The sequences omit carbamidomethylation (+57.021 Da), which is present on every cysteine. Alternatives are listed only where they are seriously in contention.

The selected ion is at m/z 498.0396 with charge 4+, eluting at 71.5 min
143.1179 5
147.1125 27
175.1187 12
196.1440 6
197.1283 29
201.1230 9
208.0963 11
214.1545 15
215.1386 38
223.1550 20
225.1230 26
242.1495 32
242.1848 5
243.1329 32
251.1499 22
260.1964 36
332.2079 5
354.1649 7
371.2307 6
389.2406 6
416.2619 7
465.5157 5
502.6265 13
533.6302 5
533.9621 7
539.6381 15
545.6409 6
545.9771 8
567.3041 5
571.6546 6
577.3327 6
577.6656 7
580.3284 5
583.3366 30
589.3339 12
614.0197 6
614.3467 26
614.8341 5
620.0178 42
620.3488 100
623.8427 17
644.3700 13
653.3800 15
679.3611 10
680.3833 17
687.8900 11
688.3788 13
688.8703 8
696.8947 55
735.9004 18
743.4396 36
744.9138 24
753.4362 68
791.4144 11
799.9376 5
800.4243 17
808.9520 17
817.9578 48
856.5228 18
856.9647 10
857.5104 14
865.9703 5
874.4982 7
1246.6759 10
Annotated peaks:
147.1125 y1
260.1964 y2
389.2406 y3
589.3339 y9++
653.3800 y10++
696.8947 y11++
753.4362 y12++
502.6265 y12+++
817.9578 y13++
545.6409 y13+++
874.4982 y14++
583.3366 y14+++
242.1495 b2
242.1848 y2-H2O
371.2307 y3-H2O
644.3700 y10-H2O++
687.8900 y11-H2O++
688.3788 y11-NH3++
808.9520 y13-H2O++
225.1230 b2-NH3
580.3284 b5-NH3
856.9647 b14-NH3++
214.1545 a2
201.1230 internal LS
215.1386 internal LE-CO
243.1329 internal LE
545.9771 y13+++ isotope
Assignment: LQLELSKVREEFKELK
Assignment confidence: very strong
PTMs: none
Chemical formula: C90H153N23O27
Calculated mass: 1988.1306 Da
Error: -0.7 ppm
Intensity explained: 50%
Backbone bonds with an ion: 9 of 15
Protein: Prelamin-A/C (LMNA, P02545)
Location: 102-117

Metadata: organism=Homo sapiens. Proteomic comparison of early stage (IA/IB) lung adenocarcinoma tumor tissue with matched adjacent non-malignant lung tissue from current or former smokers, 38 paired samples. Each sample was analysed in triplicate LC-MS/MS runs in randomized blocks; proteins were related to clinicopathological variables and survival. Sample details: material: lung tissue; clinical group: lung adenocarcinoma tumor; method: nanoLC-MS/MS, Q Exactive Plus, data-dependent, label-free. Digestion enzyme: trypsin. Fragment ions were generated by HCD.